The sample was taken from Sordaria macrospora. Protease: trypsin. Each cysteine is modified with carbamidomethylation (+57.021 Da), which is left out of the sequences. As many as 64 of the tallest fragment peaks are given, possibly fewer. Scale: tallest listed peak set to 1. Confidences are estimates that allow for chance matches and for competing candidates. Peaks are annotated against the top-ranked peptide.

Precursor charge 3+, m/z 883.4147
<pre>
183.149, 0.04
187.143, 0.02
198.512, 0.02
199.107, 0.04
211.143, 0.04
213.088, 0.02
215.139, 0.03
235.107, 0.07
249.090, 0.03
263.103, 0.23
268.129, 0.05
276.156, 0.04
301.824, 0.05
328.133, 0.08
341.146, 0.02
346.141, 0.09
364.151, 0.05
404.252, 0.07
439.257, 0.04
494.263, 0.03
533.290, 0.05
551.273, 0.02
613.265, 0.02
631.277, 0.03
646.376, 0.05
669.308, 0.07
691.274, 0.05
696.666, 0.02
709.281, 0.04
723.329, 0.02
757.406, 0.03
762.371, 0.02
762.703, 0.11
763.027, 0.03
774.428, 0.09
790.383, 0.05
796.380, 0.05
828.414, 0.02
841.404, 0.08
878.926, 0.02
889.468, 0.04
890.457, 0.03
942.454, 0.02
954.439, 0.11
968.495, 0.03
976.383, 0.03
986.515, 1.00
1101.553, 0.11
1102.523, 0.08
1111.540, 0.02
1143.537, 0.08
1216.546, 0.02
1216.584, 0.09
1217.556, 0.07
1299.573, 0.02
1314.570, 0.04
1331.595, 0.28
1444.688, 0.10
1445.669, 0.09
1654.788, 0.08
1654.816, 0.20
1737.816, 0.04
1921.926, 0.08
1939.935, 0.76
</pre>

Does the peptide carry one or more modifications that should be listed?
The answer is yes: oxidation on M6.

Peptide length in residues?
Residues: 23.

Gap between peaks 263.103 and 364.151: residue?
The two peaks differ by 101.048; this matches threonine (T), residue mass 101.048.

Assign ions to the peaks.
ion	m/z
y(2)	276.16
y(3)	404.25
y(4)	533.29
y(5)	646.38
y(6)	774.43
y(7)	889.47
y(8)	986.52
y(9)	1101.55
y(9) 2+	551.27
y(10)	1216.58
y(11)	1331.60
y(12)	1444.69
y(14)	1654.82
y(17)	1939.94
y(20) 3+	762.37
b(2)	263.10
b(3)	364.15
b(6)	709.28
y(6)-NH3	757.41
y(8)-H2O	968.50
y(11)-NH3	1314.57
y(17)-H2O	1921.93
b(3)-H2O	346.14
b(6)-H2O	691.27
a(2)	235.11
int. PL-CO	183.15
int. TP	199.11
int. PL	211.14
int. DP	213.09
int. TM[Oxidation]	249.09
int. PDQ	341.15
int. PLLD	439.26
int. PTM[Oxidation]PST	631.28
int. PLLDDD	669.31

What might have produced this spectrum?
FDTPTM[Oxidation]PSTPLLDDDPDQLEKEK - confident